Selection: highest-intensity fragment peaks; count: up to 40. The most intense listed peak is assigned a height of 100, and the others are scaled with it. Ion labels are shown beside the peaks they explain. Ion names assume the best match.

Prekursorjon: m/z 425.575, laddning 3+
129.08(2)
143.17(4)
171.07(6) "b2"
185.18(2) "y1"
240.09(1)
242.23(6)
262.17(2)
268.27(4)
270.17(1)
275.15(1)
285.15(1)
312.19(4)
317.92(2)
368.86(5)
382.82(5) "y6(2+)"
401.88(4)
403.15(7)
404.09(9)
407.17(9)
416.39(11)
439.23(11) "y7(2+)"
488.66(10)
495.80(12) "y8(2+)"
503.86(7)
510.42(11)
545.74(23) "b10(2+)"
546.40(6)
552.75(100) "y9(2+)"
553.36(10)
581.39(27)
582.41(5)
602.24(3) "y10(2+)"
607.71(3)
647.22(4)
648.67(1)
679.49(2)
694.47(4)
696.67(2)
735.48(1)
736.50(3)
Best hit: AVNLLEHLAER[Label:13C(6)15N(4)]
Probability correct: 0.99
Chemical formula: C49[13C]6H93N13[15N]4O17
Monoisotopic mass: 1273.7018 Da
Intensity explained: 49%
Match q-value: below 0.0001
Taxon: Staphylococcus aureus
Order taken from the database: E6-E10

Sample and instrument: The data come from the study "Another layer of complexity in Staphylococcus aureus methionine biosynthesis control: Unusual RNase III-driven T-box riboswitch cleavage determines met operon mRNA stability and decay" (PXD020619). Material from Staphylococcus aureus subsp. aureus str. Newman was analysed. Experimental condition: strain: Newman; material: cells; medium: chemically defined medium without methionine; treatment: methionine addition after methionine deprivation; dose: 10 mM methionine. Protein cleavage by trypsin. Low-resolution MS/MS; allow 0.5 m/z on fragment masses.